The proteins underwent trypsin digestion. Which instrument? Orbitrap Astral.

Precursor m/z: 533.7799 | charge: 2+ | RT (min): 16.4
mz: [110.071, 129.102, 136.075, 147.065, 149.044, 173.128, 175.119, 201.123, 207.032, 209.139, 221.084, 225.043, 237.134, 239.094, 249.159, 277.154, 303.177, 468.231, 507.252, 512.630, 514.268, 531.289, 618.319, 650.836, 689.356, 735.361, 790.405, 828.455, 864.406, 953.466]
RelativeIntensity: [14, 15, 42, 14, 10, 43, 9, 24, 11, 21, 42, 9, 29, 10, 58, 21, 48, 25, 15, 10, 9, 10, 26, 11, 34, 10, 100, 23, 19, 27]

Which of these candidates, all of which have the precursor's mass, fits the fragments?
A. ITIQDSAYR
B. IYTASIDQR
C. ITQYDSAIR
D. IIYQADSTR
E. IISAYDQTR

B
Per candidate, the matched b and y ions number 2 for A, 8 for B, 2 for C, 2 for D and 2 for E.

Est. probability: 99%
Assignments: 175.119 (y1); 303.177 (y2); 531.289 (y4); 618.319 (y5); 689.356 (y6); 790.405 (y7); 953.466 (y8); 277.154 (b2); 468.231 (y8-H2O^2+); 249.159 (a2); 173.128 (int(SI-CO)); 201.123 (int(SI)); 136.075 (immonium Y)